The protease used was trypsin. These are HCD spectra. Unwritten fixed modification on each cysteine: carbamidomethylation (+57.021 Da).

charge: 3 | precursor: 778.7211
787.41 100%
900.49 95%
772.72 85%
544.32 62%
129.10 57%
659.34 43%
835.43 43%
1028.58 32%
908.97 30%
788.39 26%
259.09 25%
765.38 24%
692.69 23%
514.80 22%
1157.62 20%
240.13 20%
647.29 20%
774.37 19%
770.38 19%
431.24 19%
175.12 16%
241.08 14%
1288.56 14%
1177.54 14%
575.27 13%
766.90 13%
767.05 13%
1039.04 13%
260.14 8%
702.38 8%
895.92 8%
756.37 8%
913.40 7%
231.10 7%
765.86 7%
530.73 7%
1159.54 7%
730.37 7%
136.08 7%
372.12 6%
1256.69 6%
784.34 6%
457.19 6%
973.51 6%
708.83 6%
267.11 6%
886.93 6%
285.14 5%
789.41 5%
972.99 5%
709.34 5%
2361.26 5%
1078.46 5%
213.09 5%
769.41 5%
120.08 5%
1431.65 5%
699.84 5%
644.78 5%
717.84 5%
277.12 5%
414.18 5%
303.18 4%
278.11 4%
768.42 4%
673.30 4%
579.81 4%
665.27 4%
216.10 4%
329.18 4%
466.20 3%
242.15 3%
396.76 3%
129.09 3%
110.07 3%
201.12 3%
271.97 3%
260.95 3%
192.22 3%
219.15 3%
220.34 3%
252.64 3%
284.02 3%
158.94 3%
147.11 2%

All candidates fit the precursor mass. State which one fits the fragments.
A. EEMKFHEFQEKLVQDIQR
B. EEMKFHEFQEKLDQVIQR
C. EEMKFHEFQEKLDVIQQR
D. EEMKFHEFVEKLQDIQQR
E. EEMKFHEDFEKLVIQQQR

D, peptide EEMKFHEFVEKLQDIQQR.

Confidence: very strong
Peaks accounted for: 110.07 is H immonium, 120.08 is F immonium, 175.12 is y1, 231.10 is a2, 241.08 is b2-H2O, 242.15 is internal LQ, 259.09 is b2, 260.14 is internal MK, 267.11 is internal HE, 277.12 is internal EF, 285.14 is internal FH, 303.18 is y2, 372.12 is b3-H2O, 414.18 is internal FHE, 431.24 is y3, 457.19 is b7-H2O^2, 466.20 is b7^2, 514.80 is y8^2, 530.73 is b8-H2O^2, 544.32 is y4, 644.78 is b10-H2O^2, 647.29 is b5-H2O, 659.34 is y5, 692.69 is y16^3, 702.38 is y11^2, 708.83 is b11-H2O^2, 717.84 is b11^2, 765.38 is b12-H2O^2, 765.86 is b12-NH3^2, 770.38 is y6-NH3, 772.72 is parent-H2O^3, 774.37 is b12^2, 784.34 is b6-H2O, 787.41 is y6, 835.43 is y13^2, 886.93 is b14-H2O^2, 895.92 is b14^2, 900.49 is y7, 908.97 is y14^2, 1028.58 is y8, 1078.46 is b8, 1157.62 is y9, 1159.54 is b9-H2O, 1177.54 is b9, 1256.69 is y10, 1288.56 is b10-H2O